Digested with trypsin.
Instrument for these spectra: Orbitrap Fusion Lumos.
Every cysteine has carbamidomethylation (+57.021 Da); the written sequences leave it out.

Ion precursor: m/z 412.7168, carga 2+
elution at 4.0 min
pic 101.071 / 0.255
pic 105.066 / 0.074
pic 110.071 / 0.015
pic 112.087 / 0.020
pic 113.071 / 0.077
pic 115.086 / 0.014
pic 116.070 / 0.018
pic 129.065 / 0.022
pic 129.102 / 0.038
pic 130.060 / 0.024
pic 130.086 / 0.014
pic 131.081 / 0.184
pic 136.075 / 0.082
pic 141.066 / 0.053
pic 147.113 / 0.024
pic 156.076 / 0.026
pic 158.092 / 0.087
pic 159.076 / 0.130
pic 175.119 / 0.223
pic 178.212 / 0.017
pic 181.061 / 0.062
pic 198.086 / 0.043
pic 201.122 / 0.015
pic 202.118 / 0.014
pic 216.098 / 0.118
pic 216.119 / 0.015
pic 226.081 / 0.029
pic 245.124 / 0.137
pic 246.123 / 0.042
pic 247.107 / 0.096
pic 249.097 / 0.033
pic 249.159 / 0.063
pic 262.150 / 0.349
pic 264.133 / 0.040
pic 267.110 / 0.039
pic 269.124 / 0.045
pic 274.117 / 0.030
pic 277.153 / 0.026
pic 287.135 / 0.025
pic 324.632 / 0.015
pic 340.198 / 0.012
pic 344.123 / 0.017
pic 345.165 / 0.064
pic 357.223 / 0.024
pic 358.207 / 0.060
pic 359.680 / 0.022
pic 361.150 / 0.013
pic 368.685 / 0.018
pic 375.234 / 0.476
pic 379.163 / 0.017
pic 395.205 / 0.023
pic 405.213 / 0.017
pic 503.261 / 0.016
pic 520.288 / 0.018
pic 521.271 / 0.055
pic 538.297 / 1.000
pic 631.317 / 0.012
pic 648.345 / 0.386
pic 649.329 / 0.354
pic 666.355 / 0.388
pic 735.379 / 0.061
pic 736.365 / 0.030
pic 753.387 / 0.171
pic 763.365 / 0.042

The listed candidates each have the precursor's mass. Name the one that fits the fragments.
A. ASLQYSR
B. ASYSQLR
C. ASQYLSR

Candidate C. Count the b and y ions that match: 5 for A, 4 for B and 8 for C.

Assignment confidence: high
What each peak is:
- 101.071: imm Q
- 112.087: imm R-NH3
- 131.081: a(2)
- 136.075: imm Y
- 141.066: b(2)-H2O
- 158.092: y(1)-NH3
- 159.076: b(2)
- 175.119: y(1)
- 198.086: internal SQ-H2O
- 201.122: internal LS
- 216.098: internal SQ
- 245.124: y(2)-NH3
- 249.159: internal YL-CO
- 262.150: y(2)
- 269.124: b(3)-H2O
- 277.153: internal YL
- 287.135: b(3)
- 357.223: y(3)-H2O
- 358.207: y(3)-NH3
- 361.150: internal SQY-H2O
- 368.685: y(6)-NH3++
- 375.234: y(3)
- 379.163: internal SQY
- 405.213: internal QYL
- 520.288: y(4)-H2O
- 521.271: y(4)-NH3
- 538.297: y(4)
- 648.345: y(5)-H2O
- 649.329: y(5)-NH3
- 666.355: y(5)
- 735.379: y(6)-H2O
- 736.365: y(6)-NH3
- 753.387: y(6)